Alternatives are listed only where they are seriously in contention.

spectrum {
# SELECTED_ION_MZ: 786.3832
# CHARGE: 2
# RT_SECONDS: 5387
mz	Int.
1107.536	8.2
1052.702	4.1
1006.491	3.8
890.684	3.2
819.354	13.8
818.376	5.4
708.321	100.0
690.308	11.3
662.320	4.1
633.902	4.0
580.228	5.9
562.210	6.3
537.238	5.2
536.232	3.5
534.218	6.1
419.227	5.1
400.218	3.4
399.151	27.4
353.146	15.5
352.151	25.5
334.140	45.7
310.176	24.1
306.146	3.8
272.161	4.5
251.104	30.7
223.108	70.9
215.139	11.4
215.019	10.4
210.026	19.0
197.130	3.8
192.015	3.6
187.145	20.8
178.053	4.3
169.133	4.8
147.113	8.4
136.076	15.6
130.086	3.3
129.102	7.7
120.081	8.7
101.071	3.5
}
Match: SYTITGLQPGT[+27.9949]DYK
Probability: 85%
PTMs: formylation on T11; Calculated mass: 1570.7515 Da; Error: +0.2 ppm; Order not fixed by the main ion series: S1-Y2, G6-Q8, P9-D12
Ion assignments: 708.321 -> y6, 223.108 -> a2, 334.140 -> b3-H2O, 251.104 -> b2, 399.151 -> PGT[+27.9949]D internal, 352.151 -> b3, 310.176 -> y2, 187.145 -> TI-CO internal, 136.076 -> immonium Y, 819.354 -> y7-NH3, 215.139 -> TI internal, 690.308 -> y6-H2O, 147.113 -> y1, 1107.536 -> y10, 129.102 -> y1-H2O, 818.376 -> y7-H2O, 272.161 -> ITG internal, 197.130 -> TI-H2O internal, 1006.491 -> y9, 536.232 -> y4-H2O, 101.071 -> immonium Q, 400.218 -> TGLQ internal, 130.086 -> y1-NH3

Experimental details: Digestion protease: trypsin. Note that the instrument was Q Exactive HF.